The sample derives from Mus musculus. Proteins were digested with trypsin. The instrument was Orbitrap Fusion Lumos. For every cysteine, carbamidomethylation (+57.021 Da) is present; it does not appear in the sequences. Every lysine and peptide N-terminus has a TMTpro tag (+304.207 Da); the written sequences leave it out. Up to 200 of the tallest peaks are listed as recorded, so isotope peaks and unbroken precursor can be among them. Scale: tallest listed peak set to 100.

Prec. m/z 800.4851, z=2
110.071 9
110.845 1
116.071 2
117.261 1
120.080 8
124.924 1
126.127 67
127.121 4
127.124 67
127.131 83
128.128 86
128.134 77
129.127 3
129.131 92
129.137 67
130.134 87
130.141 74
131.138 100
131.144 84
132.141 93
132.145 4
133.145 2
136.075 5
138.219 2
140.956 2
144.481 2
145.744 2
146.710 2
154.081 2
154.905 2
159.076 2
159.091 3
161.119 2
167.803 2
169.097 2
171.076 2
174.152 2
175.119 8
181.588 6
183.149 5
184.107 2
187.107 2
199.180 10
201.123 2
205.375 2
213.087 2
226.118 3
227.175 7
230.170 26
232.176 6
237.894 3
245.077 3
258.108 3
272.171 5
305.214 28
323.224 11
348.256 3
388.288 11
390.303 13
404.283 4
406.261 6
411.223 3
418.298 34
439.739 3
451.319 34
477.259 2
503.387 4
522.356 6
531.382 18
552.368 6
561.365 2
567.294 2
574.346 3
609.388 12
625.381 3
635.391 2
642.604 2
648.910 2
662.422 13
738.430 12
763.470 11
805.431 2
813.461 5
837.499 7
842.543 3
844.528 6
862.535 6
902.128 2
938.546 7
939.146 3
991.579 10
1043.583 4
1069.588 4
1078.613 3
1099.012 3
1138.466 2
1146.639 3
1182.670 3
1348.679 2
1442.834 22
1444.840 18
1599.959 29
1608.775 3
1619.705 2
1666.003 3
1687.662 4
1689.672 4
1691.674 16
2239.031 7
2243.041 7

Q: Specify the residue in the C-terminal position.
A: It is lysine (K).

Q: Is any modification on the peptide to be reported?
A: Negative.

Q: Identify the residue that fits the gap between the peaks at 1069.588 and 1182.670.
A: gap=113.082; residue=leucine or isoleucine (L/I); residue mass=113.084

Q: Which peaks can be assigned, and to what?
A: y1 451.319, y2 522.356, y3 609.388, y4 738.430, y5 837.499, y6 938.546, y7 1069.588, y8 1182.670, b1 418.298, b2 531.382, b3 662.422, b4 763.470, b5 862.535, b6 991.579, b7 1078.613, b5-H2O 844.528, a1 390.303, a2 503.387, prec 1599.959, cleaved tag 305.214, reporter ion 126.127, reporter ion 127.121, reporter ion 127.124, reporter ion 127.131, reporter ion 128.128, reporter ion 128.134, reporter ion 129.127, reporter ion 129.131, reporter ion 129.137, reporter ion 130.134, reporter ion 130.141, reporter ion 131.138, reporter ion 131.144, reporter ion 132.141, reporter ion 132.145, reporter ion 133.145

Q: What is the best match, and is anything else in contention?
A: LLMTVESAK, very high